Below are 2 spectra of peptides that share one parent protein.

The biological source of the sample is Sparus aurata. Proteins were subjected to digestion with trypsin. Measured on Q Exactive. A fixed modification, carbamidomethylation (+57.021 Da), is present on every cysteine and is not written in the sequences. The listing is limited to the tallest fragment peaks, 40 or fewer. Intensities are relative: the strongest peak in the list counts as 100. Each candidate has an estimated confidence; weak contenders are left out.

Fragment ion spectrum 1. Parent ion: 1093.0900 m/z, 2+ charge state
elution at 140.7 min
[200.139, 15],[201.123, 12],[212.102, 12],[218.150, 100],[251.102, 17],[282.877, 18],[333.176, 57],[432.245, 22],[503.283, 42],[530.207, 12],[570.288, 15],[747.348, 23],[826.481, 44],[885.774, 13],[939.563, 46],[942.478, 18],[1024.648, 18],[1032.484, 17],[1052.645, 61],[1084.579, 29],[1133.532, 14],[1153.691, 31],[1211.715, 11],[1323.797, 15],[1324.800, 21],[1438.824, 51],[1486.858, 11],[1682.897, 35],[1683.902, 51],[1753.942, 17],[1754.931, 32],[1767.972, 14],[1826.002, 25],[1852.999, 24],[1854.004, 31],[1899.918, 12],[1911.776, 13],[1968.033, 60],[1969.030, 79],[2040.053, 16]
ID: RILNSLELLTGLDEDAVDAK
Estimated confidence: near certain
Lower-ranked matches: n/a
Ions assigned: y2-H2O (200.139), y2-NH3 (201.123), y2 (218.150), y3 (333.176), y4 (432.245), y5 (503.283), y7 (747.348), b7 (826.481), b8 (939.563), a9 (1024.648), y10 (1032.484), b9 (1052.645), precursor-NH3++ (1084.579), y11 (1133.532), b10 (1153.691), b12 (1323.797), b12 isotope (1324.800), b13 (1438.824), b15 (1682.897), b15 isotope (1683.902), b16 (1753.942), b16 isotope (1754.931), b17 (1852.999), b17 isotope (1854.004), b18 (1968.033), b18 isotope (1969.030)

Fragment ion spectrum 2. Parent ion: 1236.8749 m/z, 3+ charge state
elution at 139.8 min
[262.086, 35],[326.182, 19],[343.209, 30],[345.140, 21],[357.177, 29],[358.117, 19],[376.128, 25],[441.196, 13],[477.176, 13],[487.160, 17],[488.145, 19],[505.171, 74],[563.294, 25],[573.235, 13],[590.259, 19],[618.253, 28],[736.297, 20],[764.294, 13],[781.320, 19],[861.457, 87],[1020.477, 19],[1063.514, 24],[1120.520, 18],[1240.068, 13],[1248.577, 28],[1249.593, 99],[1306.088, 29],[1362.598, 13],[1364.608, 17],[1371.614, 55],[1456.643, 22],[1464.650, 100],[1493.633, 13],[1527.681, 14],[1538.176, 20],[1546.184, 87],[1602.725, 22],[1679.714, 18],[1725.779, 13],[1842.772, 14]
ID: CTNELYWMDQQAEERLNYDWSDANLGYPAR
Estimated confidence: near certain
Lower-ranked matches: n/a
Ions assigned: b2 (262.086), y3-NH3 (326.182), y3 (343.209), internal TNE (345.140), internal NEL (357.177), b3-H2O (358.117), b3 (376.128), a4 (477.176), b4-H2O (487.160), b4-NH3 (488.145), b4 (505.171), y5 (563.294), a5 (590.259), b5 (618.253), b6-NH3 (764.294), b6 (781.320), y8 (861.457), y17++ (1020.477), y10 (1063.514), y19++ (1120.520), y21-NH3++ (1240.068), y21++ (1248.577), y11 (1249.593), y22++ (1306.088), y23-H2O++ (1362.598), y12 (1364.608), y23++ (1371.614), y24++ (1464.650), y13 (1527.681), y25++ (1546.184), y26++ (1602.725)

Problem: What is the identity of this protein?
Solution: Periplakin (PPL, A0A671V0I1).